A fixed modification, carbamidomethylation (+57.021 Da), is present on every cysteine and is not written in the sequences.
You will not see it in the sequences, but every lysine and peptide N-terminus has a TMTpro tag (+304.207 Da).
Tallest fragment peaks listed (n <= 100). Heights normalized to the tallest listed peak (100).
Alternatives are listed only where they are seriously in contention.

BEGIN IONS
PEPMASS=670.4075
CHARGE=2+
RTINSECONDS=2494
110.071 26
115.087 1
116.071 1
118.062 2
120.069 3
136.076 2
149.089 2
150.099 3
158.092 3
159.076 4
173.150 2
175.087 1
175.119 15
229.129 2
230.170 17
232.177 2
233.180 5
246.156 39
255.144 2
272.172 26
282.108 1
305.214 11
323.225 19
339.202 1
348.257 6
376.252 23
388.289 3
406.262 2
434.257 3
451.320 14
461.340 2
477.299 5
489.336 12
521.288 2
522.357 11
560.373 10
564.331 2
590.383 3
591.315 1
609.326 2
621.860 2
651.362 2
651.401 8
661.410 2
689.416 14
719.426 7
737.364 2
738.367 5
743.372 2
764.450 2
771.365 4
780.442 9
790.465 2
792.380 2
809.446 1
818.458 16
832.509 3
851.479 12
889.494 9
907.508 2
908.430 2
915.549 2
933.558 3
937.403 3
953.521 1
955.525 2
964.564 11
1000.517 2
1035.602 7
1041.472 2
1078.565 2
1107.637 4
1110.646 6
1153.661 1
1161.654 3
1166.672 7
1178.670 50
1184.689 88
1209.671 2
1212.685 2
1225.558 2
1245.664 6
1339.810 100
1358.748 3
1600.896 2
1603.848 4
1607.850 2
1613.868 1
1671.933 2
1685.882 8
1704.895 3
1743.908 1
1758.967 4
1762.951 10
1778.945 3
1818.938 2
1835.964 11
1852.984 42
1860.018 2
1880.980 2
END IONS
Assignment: ALAEEAK
Match confidence: 0.99
Mods: only the fixed ones
Formula: C47[13C]14H104N10[15N]4O18
Monoisotopic mass: 1338.8004 Da
Error: +0.0 ppm
Share of listed intensity explained: 34%
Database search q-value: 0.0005
Observed mass: 1338.800 Da
Order not fixed by the main ion series: none
What each peak is:
m/z 451.320: y1
m/z 522.357: y2
m/z 651.401: y3
m/z 780.442: y4
m/z 851.479: y5
m/z 964.564: y6
m/z 376.252: b1
m/z 489.336: b2
m/z 560.373: b3
m/z 689.416: b4
m/z 818.458: b5
m/z 889.494: b6
m/z 348.257: a1
m/z 461.340: a2
m/z 790.465: a5
m/z 1339.810: prec
m/z 305.214: tag ion

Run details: The origin of the sample is Rattus norvegicus. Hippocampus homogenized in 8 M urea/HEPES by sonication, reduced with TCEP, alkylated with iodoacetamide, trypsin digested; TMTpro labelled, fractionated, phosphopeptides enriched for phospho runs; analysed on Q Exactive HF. The sample: material: hippocampus; time: young adult (8 weeks old at start); tmt mix: ethanol gavage and water gavage rats; fraction: 22. Proteins were proteolysed with trypsin. Mass spectrometer: Q Exactive HF.